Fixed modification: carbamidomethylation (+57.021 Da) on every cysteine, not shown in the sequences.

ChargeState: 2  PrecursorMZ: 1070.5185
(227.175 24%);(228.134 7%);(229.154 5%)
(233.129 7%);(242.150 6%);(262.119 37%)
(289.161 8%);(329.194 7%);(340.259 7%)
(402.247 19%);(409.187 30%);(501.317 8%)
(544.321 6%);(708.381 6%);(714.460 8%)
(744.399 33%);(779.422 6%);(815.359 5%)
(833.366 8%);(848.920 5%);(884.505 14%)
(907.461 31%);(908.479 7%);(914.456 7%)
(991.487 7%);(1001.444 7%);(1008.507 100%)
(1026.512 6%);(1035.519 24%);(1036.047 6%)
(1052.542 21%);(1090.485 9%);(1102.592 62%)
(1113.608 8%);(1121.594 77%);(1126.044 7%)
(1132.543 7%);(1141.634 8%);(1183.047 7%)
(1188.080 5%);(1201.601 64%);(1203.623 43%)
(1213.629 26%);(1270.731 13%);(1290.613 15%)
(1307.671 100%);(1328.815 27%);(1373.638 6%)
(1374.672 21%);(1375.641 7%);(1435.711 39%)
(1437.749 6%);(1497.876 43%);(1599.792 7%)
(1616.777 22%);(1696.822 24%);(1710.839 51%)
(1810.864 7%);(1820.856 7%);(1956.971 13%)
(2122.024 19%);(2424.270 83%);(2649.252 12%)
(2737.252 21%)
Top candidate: VTEGGPYEWLTYNEVLNR - near certain
Theoretical neutral mass: 2139.0273 Da | Share of listed intensity explained: 33% | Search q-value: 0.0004 | Protein match: Long-chain-fatty-acid--CoA ligase (NEMVEDRAFT_v1g239941, A7RQC0) | Residues: 100-117 | Protein's organism: Nematostella vectensis | Observed mass: 2139.022 Da
Marked peaks: 289.161 y_2 +NR, 402.247 y_3 +L, 501.317 y_4 +V, 744.399 y_6 +NE, 907.461 y_7 +Y, 1008.507 y_8 +T, 1121.594 y_9 +L, 1307.671 y_10 +W, 1599.792 y_12 +YE, 1696.822 y_13 +P, 848.920 y_13++, 1810.864 y_15 +GG, 833.366 b_8, 991.487 y_8-NH3, 815.359 b_8-H2O, 1001.444 b_9-H2O

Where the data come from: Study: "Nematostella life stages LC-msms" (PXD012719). The sample analysed here came from Nematostella vectensis. Enzyme used for proteolysis: trypsin. Analysis was carried out on Q Exactive. Peaks come from MaxQuant's processed lists, in which most multiply charged fragments are given as 1+.